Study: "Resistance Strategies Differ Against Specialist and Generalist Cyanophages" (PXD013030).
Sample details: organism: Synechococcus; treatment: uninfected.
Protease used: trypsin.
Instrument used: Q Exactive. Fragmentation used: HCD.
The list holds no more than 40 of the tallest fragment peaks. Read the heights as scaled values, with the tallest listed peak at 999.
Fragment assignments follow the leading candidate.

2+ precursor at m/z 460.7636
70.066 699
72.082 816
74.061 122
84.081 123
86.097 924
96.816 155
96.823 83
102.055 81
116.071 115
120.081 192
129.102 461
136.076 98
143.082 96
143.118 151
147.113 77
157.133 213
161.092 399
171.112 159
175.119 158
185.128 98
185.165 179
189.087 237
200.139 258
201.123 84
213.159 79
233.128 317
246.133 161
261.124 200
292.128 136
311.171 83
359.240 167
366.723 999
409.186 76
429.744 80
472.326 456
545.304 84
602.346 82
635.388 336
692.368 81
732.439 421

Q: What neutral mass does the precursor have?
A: The calculation (m/z − 1.00728) × 2 returns 919.513 Da.

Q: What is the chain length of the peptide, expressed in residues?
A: The peptide has 8 residues.

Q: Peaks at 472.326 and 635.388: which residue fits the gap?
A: gap=163.062; residue=tyrosine (Y); residue mass=163.063

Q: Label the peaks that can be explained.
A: 366.723 [y6++]; 86.097 [immonium L/I]; 70.066 [immonium P]; 472.326 [y4+]; 732.439 [y6+]; 161.092 [a2+]; 635.388 [y5+]; 233.128 [int PY-CO]; 189.087 [b2+]; 157.133 [int LA-CO]; 261.124 [int PY]; 359.240 [y3+]; 175.119 [y1+]; 74.061 [a1+]; 185.128 [int LA]; 136.076 [immonium Y]

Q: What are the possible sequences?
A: TSPYLLAR
Probability correct: 0.99

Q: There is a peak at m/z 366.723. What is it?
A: m/z 366.723 is labelled y6++, which refers to the last 6 residues (PYLLAR), charge 2+.

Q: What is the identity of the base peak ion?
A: The signal at m/z 366.723 corresponds to y6++, namely the last 6 residues (PYLLAR), charge 2+.

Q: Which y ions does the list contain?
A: y1, y3, y4, y5 and y6.

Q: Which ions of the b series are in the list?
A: b2.